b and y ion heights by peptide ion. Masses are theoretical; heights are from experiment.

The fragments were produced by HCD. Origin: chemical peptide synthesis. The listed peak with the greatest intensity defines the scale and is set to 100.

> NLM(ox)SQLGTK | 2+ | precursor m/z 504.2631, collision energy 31
147.113	26	y1
228.134	21	b2
248.160	11	y2
305.182	32	y3
375.170	11	b3
418.266	26	y4
447.242	16	y8++
546.325	11	y5
633.357	100	y6
780.392	100	y7

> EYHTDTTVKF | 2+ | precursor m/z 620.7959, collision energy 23
166.086	17	y1
294.181	42	y2
430.172	25	b3
474.743	100	y8++
538.256	25	b9++
556.275	25	y9++
595.345	17	y5
646.247	8	b5
811.420	42	y7
848.342	17	b7
947.411	58	b8

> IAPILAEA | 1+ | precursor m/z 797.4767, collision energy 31
185.128	17	b2
219.098	11	y2
282.181	64	b3
395.265	100	b4
403.219	12	y4
508.349	24	b5
579.386	11	b6
613.356	50	y6

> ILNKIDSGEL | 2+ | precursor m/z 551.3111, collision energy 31
132.102	100	y1
227.175	75	b2
261.145	2	y2
318.166	4	y3
341.218	10	b3
405.198	6	y4
469.313	15	b4
485.764	9	b9++
494.769	4	y9++
520.225	2	y5
582.397	12	b5
633.309	6	y6
697.424	12	b6
761.404	12	y7
784.456	5	b7
841.478	17	b8
875.447	89	y8
970.520	36	b9
988.531	31	y9

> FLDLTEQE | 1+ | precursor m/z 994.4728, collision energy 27
148.060	4	y1
261.160	15	b2
276.119	39	y2
376.187	100	b3
405.162	10	y3
489.271	17	b4
506.209	18	y4
590.318	29	b5
619.293	7	y5
719.361	24	b6
734.320	15	y6
847.420	17	b7

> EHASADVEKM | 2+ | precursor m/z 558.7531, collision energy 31
150.058	14	y1
267.109	100	b2
278.153	61	y2
338.146	40	b3
355.659	2	b7++
407.196	18	y3
425.178	6	b4
484.228	15	b9++
494.232	38	y9++
496.215	4	b5
506.264	18	y4
611.242	29	b6
621.291	9	y5
710.310	38	b7
779.360	38	y7
839.353	53	b8
850.398	81	y8
967.448	3	b9